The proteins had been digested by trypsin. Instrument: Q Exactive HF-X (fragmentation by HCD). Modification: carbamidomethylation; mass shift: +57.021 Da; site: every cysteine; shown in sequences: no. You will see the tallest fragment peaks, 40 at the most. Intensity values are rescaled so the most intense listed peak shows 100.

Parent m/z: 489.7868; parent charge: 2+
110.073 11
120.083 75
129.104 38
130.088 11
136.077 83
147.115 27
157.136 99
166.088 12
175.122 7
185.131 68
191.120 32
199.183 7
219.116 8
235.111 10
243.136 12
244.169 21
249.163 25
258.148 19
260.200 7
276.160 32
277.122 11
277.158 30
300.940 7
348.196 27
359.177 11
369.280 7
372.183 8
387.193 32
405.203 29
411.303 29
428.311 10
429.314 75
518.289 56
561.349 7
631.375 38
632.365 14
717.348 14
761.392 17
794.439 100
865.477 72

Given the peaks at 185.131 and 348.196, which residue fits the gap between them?
Delta = 163.065; match: tyrosine (Y) (residue mass 163.063).

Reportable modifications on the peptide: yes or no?
Nope.

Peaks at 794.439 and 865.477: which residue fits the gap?
Observed 71.038, residue mass 71.037, matched to alanine (A).

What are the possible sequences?
IAYLIEEK [99%]

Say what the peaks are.
- 129.104: y1-H2O
- 130.088: y1-NH3
- 136.077: immonium Y
- 147.115: y1
- 157.136: a2
- 185.131: b2
- 235.111: int AY
- 243.136: int IE
- 249.163: int YL-CO
- 258.148: y2-H2O
- 276.160: y2
- 277.158: int YL
- 348.196: b3
- 372.183: int IEE
- 387.193: y3-H2O
- 405.203: y3
- 518.289: y4
- 631.375: y5
- 794.439: y6
- 865.477: y7